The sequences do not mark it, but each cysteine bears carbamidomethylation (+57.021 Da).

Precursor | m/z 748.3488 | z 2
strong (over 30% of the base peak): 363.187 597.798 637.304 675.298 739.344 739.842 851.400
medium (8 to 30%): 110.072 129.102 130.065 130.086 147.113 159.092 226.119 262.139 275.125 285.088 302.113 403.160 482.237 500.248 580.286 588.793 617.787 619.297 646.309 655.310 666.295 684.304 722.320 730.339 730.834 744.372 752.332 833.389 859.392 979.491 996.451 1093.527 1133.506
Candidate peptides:
- WDTNKVDHHTDK - 99%
Modified residues: none | Elemental formula: C64H94N20O22 | Mass error: -1.4 ppm | Intensity explained: 87% | Taxon: Homo sapiens | Neutral mass: 1494.683 Da
Peak assignments: {"147.113": "y1", "262.139": "y2", "363.187": "y3", "500.248": "y4", "637.304": "y5", "752.332": "y6", "851.400": "y7", "979.491": "y8", "1093.527": "y9", "597.798": "y10++", "655.310": "y11++", "302.113": "b2", "403.160": "b3", "744.372": "b6", "859.392": "b7", "996.451": "b8", "1133.506": "b9", "617.787": "b10++", "675.298": "b11++", "129.102": "y1-H2O", "130.086": "y1-NH3", "482.237": "y4-H2O", "619.297": "y5-H2O", "833.389": "y7-H2O", "588.793": "y10-H2O++", "646.309": "y11-H2O++", "666.295": "b11-H2O++", "739.344": "p-H2O++", "739.842": "p-NH3++", "275.125": "internal-HH", "110.072": "imm H", "159.092": "imm W"}

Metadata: The sample derives from Homo sapiens. The sample: material: peripheral blood mononuclear cell nuclear extract; treatment: none (nuclear proteome); extract: nuclear extract, FASP digest; method: label-free, SAX fractionation; fraction: SAX pH 6. Proteolysis was carried out with trypsin. Ions fragmented via HCD.